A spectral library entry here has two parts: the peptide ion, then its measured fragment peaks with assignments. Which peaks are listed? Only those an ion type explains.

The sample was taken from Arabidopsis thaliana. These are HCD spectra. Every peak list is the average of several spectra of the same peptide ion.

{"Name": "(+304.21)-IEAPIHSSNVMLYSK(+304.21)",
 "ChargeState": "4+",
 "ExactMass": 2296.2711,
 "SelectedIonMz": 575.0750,
 "mass_to_charge": [102.0535,104.0524,110.0711,136.0756,225.0991,305.2113,418.2945,451.3145,483.2892,517.7973,526.8013,538.3458,547.3373,561.3152,570.3177,627.3410,676.8771,701.4109,715.4269,800.5079,828.5093],
 "intensity": [5,23,72,100,8,8,20,30,31,6,20,32,20,22,6,37,14,13,11,10,52],
 "ion": ["imm. E","imm. M","imm. H","imm. Y","internal HS","whole tag","b1","y1","b6++","b7-H2O++","b7++","y2","b2","b8-H2O++","b8++","b9++","b10++","y3","b4","a5","b5"]}
Estimated confidence: 99%

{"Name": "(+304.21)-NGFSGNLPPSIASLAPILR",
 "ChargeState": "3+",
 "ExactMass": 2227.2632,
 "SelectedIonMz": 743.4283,
 "mass_to_charge": [175.1174,264.1321,282.1444,419.2473,476.2709,498.3410,569.3769,623.3389,682.4604,710.3640,767.3823,769.5002,840.5268,881.4367,1137.6908],
 "intensity": [40,27,29,28,32,25,29,34,18,20,20,30,53,100,35],
 "ion": ["y1","internal PPS-H2O","internal PPS","b1","b2","y4","y5","b3","y6","b4","b5","y7","y8","b6","y11"]}
Estimated confidence: 99%

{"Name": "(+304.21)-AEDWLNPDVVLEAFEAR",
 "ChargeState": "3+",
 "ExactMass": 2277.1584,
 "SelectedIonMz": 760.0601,
 "mass_to_charge": [158.0920,159.0914,175.1188,246.1564,312.1546,376.2463,505.2916,593.3102,620.3170,722.3413,778.4036,806.3966,835.4317,836.4493,919.4793,934.5074,1033.5365],
 "intensity": [11,34,29,32,30,23,21,16,100,18,13,40,25,11,14,15,19],
 "ion": ["y1-NH3","imm. W","y1","y2","internal PDV","b1","b2","y5","b3","y6","a4","b4","y7","y7 iso1","b5","y8","b6"]}
Estimated confidence: 99%